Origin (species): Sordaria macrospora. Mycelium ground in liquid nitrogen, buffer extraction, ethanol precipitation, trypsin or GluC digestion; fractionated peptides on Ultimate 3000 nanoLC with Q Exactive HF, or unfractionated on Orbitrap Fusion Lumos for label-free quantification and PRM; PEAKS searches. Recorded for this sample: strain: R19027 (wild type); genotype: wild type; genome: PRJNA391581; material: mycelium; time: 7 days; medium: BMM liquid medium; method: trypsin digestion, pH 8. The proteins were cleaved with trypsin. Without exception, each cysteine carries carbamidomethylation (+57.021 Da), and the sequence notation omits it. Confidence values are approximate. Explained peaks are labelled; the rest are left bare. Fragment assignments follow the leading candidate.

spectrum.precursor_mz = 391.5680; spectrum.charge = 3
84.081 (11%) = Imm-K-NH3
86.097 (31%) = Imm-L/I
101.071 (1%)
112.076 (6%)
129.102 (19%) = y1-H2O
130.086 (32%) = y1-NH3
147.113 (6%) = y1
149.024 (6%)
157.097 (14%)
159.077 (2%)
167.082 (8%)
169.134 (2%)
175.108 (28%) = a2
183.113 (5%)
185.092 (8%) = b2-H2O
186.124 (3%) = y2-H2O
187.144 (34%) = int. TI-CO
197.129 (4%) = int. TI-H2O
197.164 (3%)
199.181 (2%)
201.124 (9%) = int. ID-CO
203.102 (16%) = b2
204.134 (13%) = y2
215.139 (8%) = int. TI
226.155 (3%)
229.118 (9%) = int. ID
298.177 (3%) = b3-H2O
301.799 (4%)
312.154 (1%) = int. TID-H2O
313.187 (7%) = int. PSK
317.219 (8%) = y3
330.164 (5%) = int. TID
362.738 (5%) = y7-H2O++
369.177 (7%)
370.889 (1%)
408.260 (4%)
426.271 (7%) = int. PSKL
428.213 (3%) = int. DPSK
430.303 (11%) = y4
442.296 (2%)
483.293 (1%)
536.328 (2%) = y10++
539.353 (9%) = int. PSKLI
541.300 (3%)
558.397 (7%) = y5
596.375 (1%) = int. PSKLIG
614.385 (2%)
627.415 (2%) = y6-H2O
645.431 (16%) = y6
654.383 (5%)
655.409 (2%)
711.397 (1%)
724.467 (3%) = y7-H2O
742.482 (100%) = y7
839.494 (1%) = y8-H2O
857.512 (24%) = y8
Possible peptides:
1) TTIDPSKLIGK, confident
Calculated mass: 1171.6812 Da
Precursor error: +0.8 ppm
Species: Sordaria macrospora
Observed mass: 1171.682 Da
Order not fixed by the main ion series: none